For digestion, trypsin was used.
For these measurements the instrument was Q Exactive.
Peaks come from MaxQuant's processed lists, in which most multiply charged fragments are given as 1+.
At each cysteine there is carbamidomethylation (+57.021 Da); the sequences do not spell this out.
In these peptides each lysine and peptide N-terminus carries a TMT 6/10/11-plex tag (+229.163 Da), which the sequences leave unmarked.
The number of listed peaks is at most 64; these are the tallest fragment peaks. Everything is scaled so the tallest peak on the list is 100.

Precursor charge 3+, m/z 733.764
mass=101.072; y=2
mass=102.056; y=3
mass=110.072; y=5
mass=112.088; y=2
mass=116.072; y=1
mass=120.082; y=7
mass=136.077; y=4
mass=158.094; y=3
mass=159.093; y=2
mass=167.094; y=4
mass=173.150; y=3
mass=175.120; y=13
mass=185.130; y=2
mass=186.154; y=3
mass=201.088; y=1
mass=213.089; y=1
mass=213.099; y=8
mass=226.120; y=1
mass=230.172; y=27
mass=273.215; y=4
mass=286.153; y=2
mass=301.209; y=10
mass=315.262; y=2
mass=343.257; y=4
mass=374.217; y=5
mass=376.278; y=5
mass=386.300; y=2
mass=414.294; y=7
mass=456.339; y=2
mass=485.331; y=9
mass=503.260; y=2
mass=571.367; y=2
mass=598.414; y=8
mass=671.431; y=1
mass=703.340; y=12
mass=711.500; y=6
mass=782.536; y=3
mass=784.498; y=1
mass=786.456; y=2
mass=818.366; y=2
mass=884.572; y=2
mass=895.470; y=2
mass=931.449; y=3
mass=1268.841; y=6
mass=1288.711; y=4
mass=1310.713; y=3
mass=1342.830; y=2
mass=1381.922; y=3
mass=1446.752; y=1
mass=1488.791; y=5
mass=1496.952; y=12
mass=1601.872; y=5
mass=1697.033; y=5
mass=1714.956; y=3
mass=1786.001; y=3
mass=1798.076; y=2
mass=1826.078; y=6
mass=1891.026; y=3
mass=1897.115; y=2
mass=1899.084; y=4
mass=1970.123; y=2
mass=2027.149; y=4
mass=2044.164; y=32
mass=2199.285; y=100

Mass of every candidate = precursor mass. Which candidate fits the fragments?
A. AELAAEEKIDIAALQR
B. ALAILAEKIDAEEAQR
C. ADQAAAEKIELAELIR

Answer B: ALAILAEKIDAEEAQR.

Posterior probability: 99%
Labelled peaks:
2199.285  p
230.172  intact tag
175.120  y1
703.340  y6
1496.952  b10
301.209  b1
485.331  b3
598.414  b4
414.294  b2
1268.841  b8
711.500  b5
1826.078  b13
1697.033  b12
1601.872  y12
374.217  y3
1488.791  y11
273.215  a1
1899.084  y15
1288.711  y9
102.056  imm(E)
931.449  y8
1786.001  y14
158.094  y1-NH3
782.536  b6
1714.956  y13
1381.922  b9
1798.076  a13
101.072  imm(Q)
503.260  y4
112.088  imm(R-NH3)
1897.115  b14
286.153  y2-NH3
818.366  y7
386.300  a2
784.498  b11²⁺
671.431  internal LAEK